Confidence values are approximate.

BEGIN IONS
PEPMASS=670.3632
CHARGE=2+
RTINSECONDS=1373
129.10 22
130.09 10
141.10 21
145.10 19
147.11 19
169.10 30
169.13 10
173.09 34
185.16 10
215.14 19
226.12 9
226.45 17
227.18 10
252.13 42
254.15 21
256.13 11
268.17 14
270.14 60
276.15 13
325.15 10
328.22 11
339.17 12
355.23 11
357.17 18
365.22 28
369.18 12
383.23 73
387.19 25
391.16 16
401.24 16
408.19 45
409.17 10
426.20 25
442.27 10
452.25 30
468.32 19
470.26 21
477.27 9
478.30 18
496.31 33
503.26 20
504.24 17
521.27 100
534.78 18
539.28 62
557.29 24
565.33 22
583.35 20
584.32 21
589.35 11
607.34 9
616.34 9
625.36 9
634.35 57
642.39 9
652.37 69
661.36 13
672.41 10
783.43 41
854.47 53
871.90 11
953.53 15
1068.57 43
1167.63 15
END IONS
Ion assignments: y1-H2O (129.10), y1-NH3 (130.09), a2 (145.10), y1 (147.11), b2 (173.09), b3-H2O (254.15), y2 (276.15), b4-H2O (369.18), b4 (387.19), y9++ (477.27), y10++ (534.78), b6-H2O (539.28), b6 (557.29), y11++ (584.32), y5 (589.35), parent-H2O++ (661.36), y7 (783.43), y8 (854.47), y9 (953.53), y10 (1068.57), y11 (1167.63)
First choice: ATVDVAGHTVIEK (99%)
Modifications: none
Elemental formula: C58H98N16O20
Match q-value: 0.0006
Precursor neutral mass: 1338.712 Da
Order not shown by the fragments: A1-T2, G7-H8, T9-I11

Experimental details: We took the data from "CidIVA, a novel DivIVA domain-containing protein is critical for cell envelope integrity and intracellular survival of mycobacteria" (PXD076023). Experimental condition: organism: Mycobacterium smegmatis; material: cell lysate immunoprecipitate; treatment: anti-FLAG pull-down; time: 12 h growth. Proteins were subjected to digestion with trypsin. Instrument: orbitrap, HCD.